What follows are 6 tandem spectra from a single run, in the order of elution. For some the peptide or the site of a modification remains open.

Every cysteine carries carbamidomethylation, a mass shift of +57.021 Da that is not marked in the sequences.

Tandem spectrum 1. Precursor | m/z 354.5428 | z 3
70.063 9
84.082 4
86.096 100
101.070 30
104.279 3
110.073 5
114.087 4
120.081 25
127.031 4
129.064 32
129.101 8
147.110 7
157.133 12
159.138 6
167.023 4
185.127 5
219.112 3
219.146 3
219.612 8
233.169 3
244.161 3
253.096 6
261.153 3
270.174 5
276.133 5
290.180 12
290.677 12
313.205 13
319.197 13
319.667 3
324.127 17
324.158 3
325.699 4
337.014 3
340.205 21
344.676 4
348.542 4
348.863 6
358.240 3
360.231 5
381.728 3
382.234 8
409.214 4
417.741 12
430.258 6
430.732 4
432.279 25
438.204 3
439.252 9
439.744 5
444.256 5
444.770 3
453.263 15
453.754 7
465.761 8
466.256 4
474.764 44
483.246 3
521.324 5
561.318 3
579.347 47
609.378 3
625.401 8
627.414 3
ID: LADHPK[+43.0058]LPK
Certainty: moderate, 80%
Competing matches: LADHPKLPK[+43.0058] [very weak, 5%]
Positional isomers that this scan does not fully resolve.
Marked peaks (top candidate): Imm-P (70.06); Imm-K-NH3 (84.08); Imm-L/I (86.10); Imm-H (110.07); y1-H2O+ (129.10); y1+ (147.11); a2+ (157.13); b2+ (185.13); b4++ (219.11); y5++ (313.21); int ADH (324.13); b6-NH3++ (344.68); precursor-H2O+++ (348.54); precursor-NH3+++ (348.86); y6++ (381.73); y7-NH3++ (430.73); y7++ (439.25); y8-H2O++ (465.76); y8-NH3++ (466.26); y8++ (474.76); y5+ (625.40)

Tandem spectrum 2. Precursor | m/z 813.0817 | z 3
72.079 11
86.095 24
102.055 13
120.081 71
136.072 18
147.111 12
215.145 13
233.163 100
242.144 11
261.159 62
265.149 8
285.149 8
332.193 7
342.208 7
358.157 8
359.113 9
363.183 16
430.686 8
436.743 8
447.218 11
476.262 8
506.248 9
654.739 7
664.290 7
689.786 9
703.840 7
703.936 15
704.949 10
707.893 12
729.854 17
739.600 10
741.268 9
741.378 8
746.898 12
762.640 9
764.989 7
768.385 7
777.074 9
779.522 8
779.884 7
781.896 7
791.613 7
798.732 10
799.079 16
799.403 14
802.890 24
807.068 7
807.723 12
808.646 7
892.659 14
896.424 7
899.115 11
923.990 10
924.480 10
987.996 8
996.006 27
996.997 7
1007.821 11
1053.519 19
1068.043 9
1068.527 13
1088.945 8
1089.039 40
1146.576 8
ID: unidentified

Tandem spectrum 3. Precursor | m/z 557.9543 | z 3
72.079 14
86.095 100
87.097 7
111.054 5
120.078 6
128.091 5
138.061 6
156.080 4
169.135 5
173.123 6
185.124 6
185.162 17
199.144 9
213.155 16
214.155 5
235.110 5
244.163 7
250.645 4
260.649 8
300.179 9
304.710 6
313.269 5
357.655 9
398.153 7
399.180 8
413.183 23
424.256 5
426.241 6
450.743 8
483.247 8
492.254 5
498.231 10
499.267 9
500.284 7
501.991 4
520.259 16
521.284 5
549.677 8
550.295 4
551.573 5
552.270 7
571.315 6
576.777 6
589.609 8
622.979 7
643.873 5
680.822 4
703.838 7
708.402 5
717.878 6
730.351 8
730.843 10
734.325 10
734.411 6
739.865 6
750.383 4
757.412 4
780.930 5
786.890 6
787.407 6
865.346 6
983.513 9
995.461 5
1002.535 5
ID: VLVVCSELTIPTFR and a calcium ion in place of two protons (+37.947 Da), position not fixed by the fragments
Certainty: weak, 40%
Marked peaks: Imm-V (72.08); Imm-L/I (86.10); Imm-L/I M+1 (87.10); Imm-F (120.08); a2+ (185.16); y4++ (260.65); y7++ (424.26); precursor-NH3+++ (552.27); y11++ (680.82); y12++ (730.35); y6+ (734.41); y13++ (786.89)

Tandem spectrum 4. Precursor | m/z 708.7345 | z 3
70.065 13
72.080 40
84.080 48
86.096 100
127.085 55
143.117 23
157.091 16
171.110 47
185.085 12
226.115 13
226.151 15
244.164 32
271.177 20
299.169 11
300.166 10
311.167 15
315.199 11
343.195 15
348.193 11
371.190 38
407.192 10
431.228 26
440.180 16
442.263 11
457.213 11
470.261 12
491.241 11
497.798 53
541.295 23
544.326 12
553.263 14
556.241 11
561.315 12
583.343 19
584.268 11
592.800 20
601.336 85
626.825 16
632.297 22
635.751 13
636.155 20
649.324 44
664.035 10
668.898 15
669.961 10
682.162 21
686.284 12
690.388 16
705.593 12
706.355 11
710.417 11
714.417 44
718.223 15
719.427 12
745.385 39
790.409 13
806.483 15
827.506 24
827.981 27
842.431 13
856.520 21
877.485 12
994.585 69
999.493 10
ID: VAEAVAFTAVK[+43.0058]PQLLVEAPK
Certainty: weak, 40%
Marked peaks: Imm-P (70.07); Imm-V (72.08); Imm-K-NH3 (84.08); Imm-L/I (86.10); a2+ (143.12); b2+ (171.11); y2+ (244.16); y3+ (315.20); a4+ (343.20); b4+ (371.19); a5+ (442.26); b5+ (470.26); y9++ (497.80); b6+ (541.30); y10++ (583.34); y13-NH3++ (710.42); y15++ (827.98); b9-H2O+ (842.43); y9+ (994.59)

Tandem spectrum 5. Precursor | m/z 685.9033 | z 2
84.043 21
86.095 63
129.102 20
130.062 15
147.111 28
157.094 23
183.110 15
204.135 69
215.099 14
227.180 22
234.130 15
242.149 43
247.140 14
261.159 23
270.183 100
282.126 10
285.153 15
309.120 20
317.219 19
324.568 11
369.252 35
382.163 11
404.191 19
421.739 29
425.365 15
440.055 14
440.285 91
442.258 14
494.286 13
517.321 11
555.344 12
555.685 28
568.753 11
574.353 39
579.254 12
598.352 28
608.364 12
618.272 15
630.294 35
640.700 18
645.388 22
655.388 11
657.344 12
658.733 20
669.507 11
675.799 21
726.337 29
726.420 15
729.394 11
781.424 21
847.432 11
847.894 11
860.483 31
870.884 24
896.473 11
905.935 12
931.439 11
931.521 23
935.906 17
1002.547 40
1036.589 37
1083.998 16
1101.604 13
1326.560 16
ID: [+43.0058]-LLVAASQAGSLIGK
Certainty: strong, 90%
Marked peaks: Imm-Q-NH3 (84.04); Imm-L/I (86.10); a1+ (129.10); y1+ (147.11); y2+ (204.14); int VAA (242.15); b2+ (270.18); y3+ (317.22); b3+ (369.25); y9-H2O++ (421.74); b4+ (440.29); y6+ (574.35); b6+ (598.35); y7+ (645.39); b7+ (726.42); y9+ (860.48); y10+ (931.52); y11+ (1002.55); b11-H2O+ (1036.59)

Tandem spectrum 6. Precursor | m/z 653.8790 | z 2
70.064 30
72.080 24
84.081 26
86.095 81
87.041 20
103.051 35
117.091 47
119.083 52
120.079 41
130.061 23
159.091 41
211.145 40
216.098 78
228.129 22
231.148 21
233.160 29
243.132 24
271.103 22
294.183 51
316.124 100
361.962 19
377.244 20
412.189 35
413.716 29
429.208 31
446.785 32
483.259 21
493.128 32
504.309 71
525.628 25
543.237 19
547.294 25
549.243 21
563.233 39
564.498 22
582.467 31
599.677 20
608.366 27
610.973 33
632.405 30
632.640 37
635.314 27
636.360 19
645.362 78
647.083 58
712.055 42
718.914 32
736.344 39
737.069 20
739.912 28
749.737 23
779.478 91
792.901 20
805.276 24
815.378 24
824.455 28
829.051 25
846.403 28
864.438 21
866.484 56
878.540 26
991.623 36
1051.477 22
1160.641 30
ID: WELVFKPLFK
Certainty: very strong, 99%
Marked peaks: Imm-P (70.06); Imm-V (72.08); Imm-K-NH3 (84.08); Imm-L/I (86.10); Imm-F (120.08); Imm-W (159.09); y2+ (294.18); b2+ (316.12); b3+ (429.21); y4+ (504.31); y5+ (632.41); precursor-NH3++ (645.36); y6+ (779.48); y7+ (878.54); y8+ (991.62); b9+ (1160.64)

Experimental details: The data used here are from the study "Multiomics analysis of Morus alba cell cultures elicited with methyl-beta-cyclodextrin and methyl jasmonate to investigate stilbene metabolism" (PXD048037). Sample source (organism): Morus alba. Sample details: material: suspension culture cells; extract: total protein, phenol extraction, tryptic digest. Protease used: trypsin. Fragmentation: CID; instrument: 6550 iFunnel Q-TOF LC/MS.